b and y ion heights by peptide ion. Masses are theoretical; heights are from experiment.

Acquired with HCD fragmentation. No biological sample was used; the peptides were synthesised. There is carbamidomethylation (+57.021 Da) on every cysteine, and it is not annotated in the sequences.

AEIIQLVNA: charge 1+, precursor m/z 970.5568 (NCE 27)
#1 201.087[0.15] "b2"
#2 204.098[0.08] "y2"
#3 303.166[0.05] "y3"
#4 314.171[0.73] "b3"
#5 416.250[0.05] "y4"
#6 427.255[0.51] "b4"
#7 544.309[0.18] "y5"
#8 555.314[0.80] "b5"
#9 657.393[0.04] "y6"
#10 668.398[1.00] "b6"
#11 767.466[0.44] "b7"
#12 881.509[0.04] "b8"

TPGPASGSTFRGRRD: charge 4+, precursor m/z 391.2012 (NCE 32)
#1 134.045[0.02] "y1"
#2 199.108[0.16] "b2"
#3 252.138[0.03] "y4^2"
#4 256.129[0.06] "b3"
#5 290.146[0.04] "y2"
#6 351.185[0.03] "y9^3"
#7 380.195[0.25] "y10^3"
#8 403.723[0.02] "y6^2"
#9 403.874[0.30] "y11^3"
#10 424.219[0.02] "b5"
#11 436.225[0.77] "y12^3"
#12 454.246[0.03] "y7^2"
#13 455.232[0.70] "y13^3"
#14 487.583[0.03] "y14^3"
#15 497.762[0.05] "y8^2"
#16 503.268[0.29] "y4"
#17 526.273[0.23] "y9^2"
#18 569.789[0.72] "y10^2"
#19 605.308[1.00] "y11^2"
#20 653.834[0.07] "y12^2"
#21 682.345[0.14] "y13^2"

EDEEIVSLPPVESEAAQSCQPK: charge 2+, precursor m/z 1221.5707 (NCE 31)
#1 244.166[0.02] "y2"
#2 245.077[0.03] "b2"
#3 374.119[0.16] "b3"
#4 503.162[0.11] "b4"
#5 616.246[0.11] "b5"
#6 619.287[0.07] "y5"
#7 764.359[0.29] "y14^2"
#8 802.346[0.02] "b7"
#9 818.383[0.03] "y7"
#10 889.420[0.02] "y8"
#11 1105.494[0.06] "y10"
#12 1234.537[0.03] "y11"
#13 1430.658[0.03] "y13"
#14 1527.711[1.00] "y14"
#15 1640.795[0.03] "y15"
#16 1727.827[0.04] "y16"
#17 1826.895[0.03] "y17"

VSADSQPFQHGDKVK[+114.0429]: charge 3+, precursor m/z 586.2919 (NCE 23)
#1 187.108[0.22] "b2"
#2 261.156[0.03] "y1"
#3 360.224[0.01] "y2"
#4 373.172[0.04] "b4"
#5 488.319[0.01] "y3"
#6 585.307[0.32] "y9^2"
#7 588.262[0.03] "b6"
#8 649.336[0.04] "y10^2"
#9 660.367[0.02] "y5"
#10 692.852[0.22] "y11^2"
#11 750.365[0.36] "y12^2"
#12 785.884[1.00] "y13^2"
#13 797.426[0.02] "y6"
#14 829.400[0.86] "y14^2"
#15 1169.606[0.03] "y9"

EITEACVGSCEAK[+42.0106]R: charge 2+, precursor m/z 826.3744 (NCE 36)
#1 175.119[0.16] "y1"
#2 243.134[0.12] "b2"
#3 344.182[0.05] "b3"
#4 345.224[0.05] "y2"
#5 416.262[0.14] "y3"
#6 473.224[0.03] "b4"
#7 544.261[0.03] "b5"
#8 545.304[0.06] "y4"
#9 705.335[0.08] "y5"
#10 792.367[0.16] "y6"
#11 849.388[1.00] "y7"
#12 948.457[0.43] "y8"
#13 1108.487[0.50] "y9"
#14 1179.525[0.35] "y10"
#15 1308.567[0.13] "y11"
#16 1409.615[0.12] "y12"